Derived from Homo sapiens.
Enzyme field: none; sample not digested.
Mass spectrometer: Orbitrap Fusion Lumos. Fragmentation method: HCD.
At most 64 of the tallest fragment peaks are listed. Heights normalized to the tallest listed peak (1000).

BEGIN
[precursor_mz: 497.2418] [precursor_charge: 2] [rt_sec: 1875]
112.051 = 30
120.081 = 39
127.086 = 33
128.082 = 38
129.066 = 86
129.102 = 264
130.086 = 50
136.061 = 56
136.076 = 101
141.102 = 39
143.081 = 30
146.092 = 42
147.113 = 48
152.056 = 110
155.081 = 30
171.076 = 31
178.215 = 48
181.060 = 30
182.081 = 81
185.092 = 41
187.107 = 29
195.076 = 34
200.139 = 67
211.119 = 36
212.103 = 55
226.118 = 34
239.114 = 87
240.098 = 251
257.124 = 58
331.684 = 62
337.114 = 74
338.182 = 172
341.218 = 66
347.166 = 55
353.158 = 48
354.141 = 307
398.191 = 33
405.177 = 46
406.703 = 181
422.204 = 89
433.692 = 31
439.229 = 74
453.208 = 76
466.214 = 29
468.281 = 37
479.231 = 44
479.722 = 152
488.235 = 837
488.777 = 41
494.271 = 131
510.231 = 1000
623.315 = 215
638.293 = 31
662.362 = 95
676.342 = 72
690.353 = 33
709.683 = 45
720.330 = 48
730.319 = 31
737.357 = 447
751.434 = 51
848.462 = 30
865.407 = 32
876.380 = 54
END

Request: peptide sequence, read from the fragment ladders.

The precursor sits at m/z 497.2418 with charge 2+, so the neutral mass is 992.469 Da.

y series read C-terminus first; origin at water plus a proton (19.018):
y1 182.081: +163.063 = Y
y2 338.182: +156.101 = R
y3 453.208: +115.026 = D
y4 510.231: +57.023 = G
y5 623.315: +113.084 = L/I
y6 737.357: +114.042 = N
y7 865.407: +128.050 = Q
End of the y ladder to MH+: 128.07 = Q

The match is QQNIGDRY (calculated mass 992.468 Da). The masses do not tell L from I, so that choice is not read from the ladders.

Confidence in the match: 99%
Labelled peaks: imm Y at 136.076, y1 at 182.081, b2-H2O at 239.114, b2-NH3 at 240.098, b2 at 257.124, y2 at 338.182, b3-H2O at 353.158, b3-NH3 at 354.141, b7-NH3(2+) at 398.191, b7(2+) at 406.703, y3 at 453.208, p-H2O(2+) at 488.235, y4 at 510.231, y5 at 623.315, b6-H2O at 638.293, y6-NH3 at 720.330, y6 at 737.357, y7 at 865.407